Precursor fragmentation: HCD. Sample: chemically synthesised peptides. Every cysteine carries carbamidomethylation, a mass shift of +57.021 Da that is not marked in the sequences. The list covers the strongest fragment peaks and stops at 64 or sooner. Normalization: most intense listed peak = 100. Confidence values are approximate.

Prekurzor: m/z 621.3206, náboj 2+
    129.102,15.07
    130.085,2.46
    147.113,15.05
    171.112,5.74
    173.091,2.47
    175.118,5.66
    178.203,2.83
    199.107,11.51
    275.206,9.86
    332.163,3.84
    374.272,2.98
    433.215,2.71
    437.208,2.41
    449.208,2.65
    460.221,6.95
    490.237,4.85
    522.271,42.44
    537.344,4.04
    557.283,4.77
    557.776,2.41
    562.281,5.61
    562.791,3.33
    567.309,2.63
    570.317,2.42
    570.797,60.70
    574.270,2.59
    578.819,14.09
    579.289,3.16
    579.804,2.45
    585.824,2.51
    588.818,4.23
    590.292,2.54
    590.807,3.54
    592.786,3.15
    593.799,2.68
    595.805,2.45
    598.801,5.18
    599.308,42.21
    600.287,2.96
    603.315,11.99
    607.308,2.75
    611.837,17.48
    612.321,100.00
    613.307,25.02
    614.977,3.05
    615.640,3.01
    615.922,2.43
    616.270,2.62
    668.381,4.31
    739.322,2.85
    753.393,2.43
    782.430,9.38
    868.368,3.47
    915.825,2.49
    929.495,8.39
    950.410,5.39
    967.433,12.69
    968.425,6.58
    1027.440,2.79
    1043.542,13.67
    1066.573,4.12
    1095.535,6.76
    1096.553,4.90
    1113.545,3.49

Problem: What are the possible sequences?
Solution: TPNFNMYVKK, 99%

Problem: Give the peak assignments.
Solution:
612.321 → precursor-H2O²⁺
570.797 → y9²⁺
522.271 → y8²⁺
129.102 → y1-H2O
147.113 → y1
1043.542 → y8
967.433 → b8
199.107 → b2
275.206 → y2
782.430 → y6
929.495 → y7
460.221 → b4
1095.535 → b9
171.112 → a2
562.281 → y9-NH3²⁺
950.410 → b8-NH3
668.381 → y5
537.344 → y4
868.368 → b7
374.272 → y3
574.270 → b5
130.085 → y1-NH3

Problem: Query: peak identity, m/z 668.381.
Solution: m/z 668.381 is due to y5, that is, the last 5 residues (MYVKK), charge 1+.

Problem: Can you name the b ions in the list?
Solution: b2, b4, b5, b7, b8 and b9.

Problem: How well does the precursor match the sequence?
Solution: The mass error is -0.6 ppm, as the calculated m/z is 621.3210.